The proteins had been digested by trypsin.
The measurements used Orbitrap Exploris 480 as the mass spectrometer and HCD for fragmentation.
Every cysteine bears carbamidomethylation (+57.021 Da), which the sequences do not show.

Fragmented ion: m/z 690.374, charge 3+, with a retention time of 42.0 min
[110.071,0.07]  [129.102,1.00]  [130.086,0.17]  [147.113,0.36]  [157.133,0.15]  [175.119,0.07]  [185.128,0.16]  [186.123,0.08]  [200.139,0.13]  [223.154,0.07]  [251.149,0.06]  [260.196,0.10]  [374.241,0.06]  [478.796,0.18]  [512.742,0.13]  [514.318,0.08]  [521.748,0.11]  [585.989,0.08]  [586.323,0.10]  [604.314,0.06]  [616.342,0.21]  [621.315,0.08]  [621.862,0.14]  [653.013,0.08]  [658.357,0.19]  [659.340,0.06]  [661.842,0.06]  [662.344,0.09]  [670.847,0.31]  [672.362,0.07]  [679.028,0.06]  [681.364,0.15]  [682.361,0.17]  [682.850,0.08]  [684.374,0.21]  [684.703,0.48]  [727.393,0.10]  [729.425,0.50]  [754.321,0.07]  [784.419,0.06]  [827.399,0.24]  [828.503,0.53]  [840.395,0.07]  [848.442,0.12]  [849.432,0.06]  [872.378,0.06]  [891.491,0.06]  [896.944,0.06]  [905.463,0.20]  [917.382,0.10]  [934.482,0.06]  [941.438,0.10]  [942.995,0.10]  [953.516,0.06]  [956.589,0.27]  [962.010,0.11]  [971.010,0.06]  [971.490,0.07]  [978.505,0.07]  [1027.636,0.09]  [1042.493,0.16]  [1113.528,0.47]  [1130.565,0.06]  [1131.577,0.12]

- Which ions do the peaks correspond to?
  y1+ = 147.113; y2+ = 260.196; y3+ = 374.241; y5+ = 616.342; y6+ = 729.425; y7+ = 828.503; y8+ = 956.589; y8++ = 478.796; y9+ = 1027.636; y9++ = 514.318; y11++ = 621.862; y15+++ = 585.989; y16++ = 942.995; y17++ = 978.505; b2+ = 185.128; b7+ = 827.399; b8+ = 941.438; b9+ = 1042.493; b9++ = 521.748; b10+ = 1113.528; b11++ = 621.315; b12++ = 670.847; b13++ = 727.393; b14++ = 784.419; b15++ = 848.442; b16++ = 905.463; b17++ = 962.010; y1-H2O+ = 129.102; y1-NH3+ = 130.086; y16-NH3++ = 934.482; b9-H2O++ = 512.742; b12-H2O++ = 661.842; b12-NH3++ = 662.344; b16-NH3++ = 896.944; a2+ = 157.133; precursor-H2O+++ = 684.374; precursor-NH3+++ = 684.703; internal AK = 200.139; y15+++ M+1 = 586.323

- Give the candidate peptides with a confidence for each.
  1) LAENRQDNTAKVINQNLK	near certain, 99%